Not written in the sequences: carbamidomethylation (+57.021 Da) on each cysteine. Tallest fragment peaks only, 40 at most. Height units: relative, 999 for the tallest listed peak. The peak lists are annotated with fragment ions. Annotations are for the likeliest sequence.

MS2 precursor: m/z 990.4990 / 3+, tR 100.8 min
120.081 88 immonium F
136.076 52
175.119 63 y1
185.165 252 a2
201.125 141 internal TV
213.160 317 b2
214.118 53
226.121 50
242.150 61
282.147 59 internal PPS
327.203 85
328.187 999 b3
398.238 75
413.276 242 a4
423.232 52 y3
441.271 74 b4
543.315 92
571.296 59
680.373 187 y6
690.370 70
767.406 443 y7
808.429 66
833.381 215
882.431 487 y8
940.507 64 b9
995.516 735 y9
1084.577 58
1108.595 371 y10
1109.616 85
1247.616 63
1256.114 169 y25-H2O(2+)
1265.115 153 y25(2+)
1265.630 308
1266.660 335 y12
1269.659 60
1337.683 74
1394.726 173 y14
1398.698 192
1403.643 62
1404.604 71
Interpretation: IVDIPPSAFAFDSNTGAGTIIDSGTVFTR
Certainty: firm
Lower-ranked matches: none in contention
Modifications: none | Molecular formula: C133H205N33O44 | Calculated mass: 2968.4818 Da | Precursor mass error: -2.2 ppm | Share of listed intensity explained: 75% | Bonds covered: 13 of 28 | Protein: Peptidase A1 domain-containing protein (A0A3Q7EM11) | Taxon: Solanum lycopersicum | Precursor neutral mass: 2968.475 Da | Order not fixed by the main ion series: I1-V2, P5-F9, A10-T15, G16-A17, G18-T19, G24-V26, F27-T28

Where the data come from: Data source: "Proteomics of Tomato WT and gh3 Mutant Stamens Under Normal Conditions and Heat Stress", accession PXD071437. organism=Solanum lycopersicum. The sample: strain: Micro-Tom; material: stamens from 10 mm floral buds. Proteins were proteolysed with trypsin. Instrument for these spectra: Q Exactive.